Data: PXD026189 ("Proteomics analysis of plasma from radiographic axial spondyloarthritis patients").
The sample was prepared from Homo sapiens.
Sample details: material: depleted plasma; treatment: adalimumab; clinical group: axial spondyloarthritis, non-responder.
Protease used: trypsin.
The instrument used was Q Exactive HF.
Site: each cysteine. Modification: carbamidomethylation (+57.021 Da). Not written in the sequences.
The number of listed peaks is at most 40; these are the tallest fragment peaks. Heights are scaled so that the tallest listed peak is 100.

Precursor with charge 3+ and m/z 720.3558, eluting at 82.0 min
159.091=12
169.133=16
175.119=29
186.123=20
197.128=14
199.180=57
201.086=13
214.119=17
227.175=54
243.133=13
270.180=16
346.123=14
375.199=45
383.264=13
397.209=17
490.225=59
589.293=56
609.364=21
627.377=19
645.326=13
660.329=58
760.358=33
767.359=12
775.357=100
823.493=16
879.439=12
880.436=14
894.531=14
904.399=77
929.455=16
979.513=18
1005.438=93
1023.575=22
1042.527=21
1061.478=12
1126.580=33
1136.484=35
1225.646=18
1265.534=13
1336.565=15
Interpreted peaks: y1+ +R at 175.119 | y3+ +AE at 375.199 | y4+ +D at 490.225 | y5+ +V at 589.293 | y6+ +A at 660.329 | y7+ +D at 775.357 | y8+ +E at 904.399 | y9+ +T at 1005.438 | y10+ +M at 1136.484 | y11+ +Q[Deamidated] at 1265.534 | y12+ +A at 1336.565 | b2+ +IL at 227.175 | b6+ at 627.377 | b8+ +PV at 823.493 | b9+ +A at 894.531 | b10+ +Q[Deamidated] at 1023.575 | b6-H2O+ at 609.364 | a2+ at 199.180 | int(PV-CO) at 169.133 | int(PV) at 197.128 | int(AQ[Deamidated]) at 201.086 | int(LQ[Deamidated]) at 243.133 | int(TED) at 346.123 | int(PVAQ[Deamidated]) at 397.209
Candidate peptides:
1) ILLQ[Deamidated]GTPVAQ[Deamidated]MTEDAVDAER [good, 95%]
Modified residues: deamidation on Q4 and deamidation on Q10 | Calculated mass: 2158.0464 Da | Explained intensity: 76% | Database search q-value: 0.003 | From protein: Complement C3 (C3, P01024) | Taxon: Homo sapiens | Order taken from the database: L3-T6, P7-V8, A18-E19